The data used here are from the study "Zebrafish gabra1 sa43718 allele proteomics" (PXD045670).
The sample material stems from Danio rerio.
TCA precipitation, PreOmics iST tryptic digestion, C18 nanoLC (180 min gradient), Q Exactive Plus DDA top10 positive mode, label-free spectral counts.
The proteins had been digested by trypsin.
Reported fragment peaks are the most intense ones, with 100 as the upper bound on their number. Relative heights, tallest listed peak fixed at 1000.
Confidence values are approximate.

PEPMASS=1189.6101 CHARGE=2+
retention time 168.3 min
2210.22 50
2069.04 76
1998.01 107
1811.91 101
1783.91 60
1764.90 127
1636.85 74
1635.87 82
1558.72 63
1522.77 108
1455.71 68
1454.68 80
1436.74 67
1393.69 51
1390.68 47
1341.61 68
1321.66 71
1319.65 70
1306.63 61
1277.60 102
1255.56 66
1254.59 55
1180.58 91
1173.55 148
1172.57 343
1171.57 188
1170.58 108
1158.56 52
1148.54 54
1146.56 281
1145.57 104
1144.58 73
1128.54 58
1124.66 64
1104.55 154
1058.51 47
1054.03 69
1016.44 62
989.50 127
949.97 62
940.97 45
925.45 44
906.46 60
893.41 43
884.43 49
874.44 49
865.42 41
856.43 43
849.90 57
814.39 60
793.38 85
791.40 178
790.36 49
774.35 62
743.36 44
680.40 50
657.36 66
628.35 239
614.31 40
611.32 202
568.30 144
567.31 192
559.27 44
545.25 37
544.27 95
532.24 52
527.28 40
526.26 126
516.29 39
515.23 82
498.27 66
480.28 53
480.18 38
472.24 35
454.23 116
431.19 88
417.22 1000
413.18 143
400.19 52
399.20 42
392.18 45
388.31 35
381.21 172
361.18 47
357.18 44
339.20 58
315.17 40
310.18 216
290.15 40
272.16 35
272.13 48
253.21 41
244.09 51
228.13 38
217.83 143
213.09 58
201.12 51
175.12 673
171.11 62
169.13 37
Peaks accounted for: y2 +YK = 310.18 | y3 +A = 381.21 | y4 +V = 480.28 | y5 +S = 567.31 | y6 +L = 680.40 | y13 = 1522.77 | y14 +L = 1635.87 | y15 +E = 1764.90 | y18++ +GGV = 989.50 | y19++ +E = 1054.03 | y20++ +T = 1104.55 | b2 +AV = 171.11 | b3 +T = 272.16 | b7 = 614.31 | b8 +E = 743.36 | b9 +L = 856.43 | b15++ = 793.38 | b16++ +L = 849.90 | b17 +L = 1811.91 | b17++ = 906.46 | b18++ +S = 949.97 | b19 +V = 1998.01 | b20 +A = 2069.04 | y15-NH3++ = 874.44 | y21-NH3++ = 1145.57 | b10-H2O = 925.45 | b14-NH3 = 1454.68 | b18-H2O++ = 940.97 | a17 = 1783.91 | internal EGG = 244.09 | internal ERN = 400.19
Top hit: AVTEGGVELSNEERNLLSVAYK
Assignment confidence: very high, 99%
Modified residues: none
Monoisotopic mass: 2377.2125 Da
Precursor mass error: -2.9 ppm
Backbone bonds with an ion: 12 of 21
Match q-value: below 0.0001
Precursor neutral mass: 2377.206 Da
Residues whose order the peaks leave open: A1-V2, G5-V7, S10-N15, Y21-K22